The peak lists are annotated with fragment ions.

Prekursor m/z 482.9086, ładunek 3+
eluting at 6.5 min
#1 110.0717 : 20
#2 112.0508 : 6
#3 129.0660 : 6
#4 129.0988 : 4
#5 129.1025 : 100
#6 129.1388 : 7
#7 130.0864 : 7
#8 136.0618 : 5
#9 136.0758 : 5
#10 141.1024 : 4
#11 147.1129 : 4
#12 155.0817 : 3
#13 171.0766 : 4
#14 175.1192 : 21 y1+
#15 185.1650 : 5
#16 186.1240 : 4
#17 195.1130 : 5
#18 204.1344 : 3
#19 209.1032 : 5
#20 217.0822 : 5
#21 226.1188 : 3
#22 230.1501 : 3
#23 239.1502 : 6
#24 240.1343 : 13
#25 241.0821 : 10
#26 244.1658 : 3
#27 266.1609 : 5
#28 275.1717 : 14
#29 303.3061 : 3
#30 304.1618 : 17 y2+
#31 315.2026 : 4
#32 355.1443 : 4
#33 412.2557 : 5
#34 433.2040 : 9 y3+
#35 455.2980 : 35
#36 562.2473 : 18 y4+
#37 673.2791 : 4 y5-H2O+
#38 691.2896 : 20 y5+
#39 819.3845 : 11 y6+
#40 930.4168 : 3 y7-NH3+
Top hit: LKEEQKEEEER
Certainty: very strong
Modifications: none | Elemental formula: C59H99N17O25 | Mass error: +2.9 ppm | Residues whose order the peaks leave open: L1-Q5

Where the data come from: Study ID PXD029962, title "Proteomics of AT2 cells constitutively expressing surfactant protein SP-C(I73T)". Sample from Mus musculus. Sample details: strain: C57BL/6J; material: isolated lung alveolar type 2 cells; genotype: wild type (WT/CreERT). The protease used was trypsin. The peptide ions were fragmented by HCD; the mass spectrometer was Q Exactive HF.